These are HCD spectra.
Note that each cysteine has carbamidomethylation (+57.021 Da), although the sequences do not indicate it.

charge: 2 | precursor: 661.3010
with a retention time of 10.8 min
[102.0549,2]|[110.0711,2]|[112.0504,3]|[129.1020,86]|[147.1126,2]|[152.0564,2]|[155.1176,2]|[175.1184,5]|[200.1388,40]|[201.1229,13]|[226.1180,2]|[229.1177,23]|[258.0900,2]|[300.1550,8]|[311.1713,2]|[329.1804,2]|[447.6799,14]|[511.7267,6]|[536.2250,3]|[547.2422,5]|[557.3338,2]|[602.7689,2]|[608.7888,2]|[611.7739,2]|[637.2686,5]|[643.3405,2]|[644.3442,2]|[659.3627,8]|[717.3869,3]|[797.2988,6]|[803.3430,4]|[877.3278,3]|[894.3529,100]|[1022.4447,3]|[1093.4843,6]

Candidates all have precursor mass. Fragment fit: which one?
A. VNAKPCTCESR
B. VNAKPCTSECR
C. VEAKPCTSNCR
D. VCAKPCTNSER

Choose C, VEAKPCTSNCR. Ion matches (b and y): 2 for A, 2 for B, 13 for C and 2 for D.

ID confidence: very high
Interpreted peaks: {"102.05": "imm. E", "175.12": "y1", "200.14": "int(AK)", "201.12": "a2", "229.12": "b2", "258.09": "int(PC)", "300.16": "b3", "311.17": "int(EAK-H2O)", "329.18": "int(EAK)", "447.68": "y7++", "511.73": "y8++", "536.23": "y4", "547.24": "y9++", "602.77": "y10-H2O++", "611.77": "y10++", "637.27": "y5", "797.30": "y6", "877.33": "y7-NH3", "894.35": "y7", "1022.44": "y8", "1093.48": "y9"}